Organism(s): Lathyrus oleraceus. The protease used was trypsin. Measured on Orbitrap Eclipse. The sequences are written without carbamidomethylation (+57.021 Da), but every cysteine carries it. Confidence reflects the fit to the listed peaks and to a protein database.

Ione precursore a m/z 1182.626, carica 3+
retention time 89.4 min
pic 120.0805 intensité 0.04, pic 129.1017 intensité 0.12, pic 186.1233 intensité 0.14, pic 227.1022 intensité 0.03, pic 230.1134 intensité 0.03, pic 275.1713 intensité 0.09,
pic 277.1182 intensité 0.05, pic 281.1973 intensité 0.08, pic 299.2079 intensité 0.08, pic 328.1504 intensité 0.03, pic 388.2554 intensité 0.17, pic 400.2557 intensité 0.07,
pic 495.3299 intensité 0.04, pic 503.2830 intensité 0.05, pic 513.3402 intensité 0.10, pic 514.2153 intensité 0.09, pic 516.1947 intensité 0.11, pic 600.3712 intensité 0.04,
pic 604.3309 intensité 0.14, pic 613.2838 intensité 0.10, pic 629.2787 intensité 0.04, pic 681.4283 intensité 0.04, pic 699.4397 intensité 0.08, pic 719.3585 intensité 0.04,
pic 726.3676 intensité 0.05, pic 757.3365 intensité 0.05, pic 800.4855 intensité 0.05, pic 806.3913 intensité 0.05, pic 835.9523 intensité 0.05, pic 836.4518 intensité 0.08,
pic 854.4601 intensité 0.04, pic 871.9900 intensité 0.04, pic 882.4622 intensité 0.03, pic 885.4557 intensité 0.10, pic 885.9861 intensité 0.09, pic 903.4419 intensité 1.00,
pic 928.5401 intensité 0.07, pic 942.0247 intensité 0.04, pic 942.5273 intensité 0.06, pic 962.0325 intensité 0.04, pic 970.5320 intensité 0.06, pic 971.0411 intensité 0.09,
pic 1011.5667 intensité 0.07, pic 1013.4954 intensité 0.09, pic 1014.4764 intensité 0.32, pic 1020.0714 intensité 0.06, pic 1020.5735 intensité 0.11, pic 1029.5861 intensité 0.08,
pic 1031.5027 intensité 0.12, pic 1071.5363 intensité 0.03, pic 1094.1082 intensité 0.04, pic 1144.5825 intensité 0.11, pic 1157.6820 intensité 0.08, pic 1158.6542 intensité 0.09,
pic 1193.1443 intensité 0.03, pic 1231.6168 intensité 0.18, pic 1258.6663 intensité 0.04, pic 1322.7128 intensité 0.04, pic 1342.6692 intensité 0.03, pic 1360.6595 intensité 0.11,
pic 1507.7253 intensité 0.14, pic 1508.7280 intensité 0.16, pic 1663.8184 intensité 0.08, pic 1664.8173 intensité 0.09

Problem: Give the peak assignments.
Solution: 275.1713 y_3 +GAK, 388.2554 y_4 +L, 503.2830 y_5 +D, 604.3309 y_6 +T, 719.3585 y_7 +D, 806.3913 y_8 +S, 903.4419 y_9 +P, 1031.5027 y_10 +Q, 1144.5825 y_11 +I, 1231.6168 y_12 +S, 1360.6595 y_13 +E, 1507.7253 y_14 +F, 1663.8184 y_16 +GV, 186.1233 b_2 +GK, 299.2079 b_3 +I, 400.2557 b_4 +T, 513.3402 b_5 +L, 600.3712 b_6 +S, 699.4397 b_7 +V, 800.4855 b_8 +T, 928.5401 b_9 +Q, 1029.5861 b_10 +T, 1157.6820 b_11 +K, 835.9523 b_16++, 942.0247 b_18++ +VI, 970.5320 b_19++ +G, 1020.0714 b_20++ +V, 129.1017 y_1-H2O, 1013.4954 y_10-H2O, 1014.4764 y_10-NH3, 281.1973 b_3-H2O, 495.3299 b_5-H2O, 681.4283 b_7-H2O, 962.0325 b_19-NH3++, 227.1022 internal PE, 230.1134 internal TQ, 277.1182 internal FE, 328.1504 internal PET, 514.2153 internal PETGE, 516.1947 internal PSDTD, 613.2838 internal PETGEV, 629.2787 internal PSDTDL, 120.0805 F immonium, 836.4518 b_16++ isotope, 942.5273 b_18++ isotope, 971.0411 b_19++ isotope, 1020.5735 b_20++ isotope, 1508.7280 y_14 isotope, 1664.8173 y_16 isotope

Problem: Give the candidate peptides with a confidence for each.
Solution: GKITLSVTQTKPETGEVIGVFESIQPSDTDLGAK
Probability: 99%
Competing matches: none

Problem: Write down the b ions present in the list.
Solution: b2, b3, b4, b5, b6, b7, b8, b9, b10, b11, b16, b18, b19 and b20.

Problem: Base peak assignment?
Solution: The identity of the m/z 903.4419 peak is y_9: the last 9 residues (PSDTDLGAK), charge 1+.

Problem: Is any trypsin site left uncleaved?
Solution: Missed sites: 1, after K2.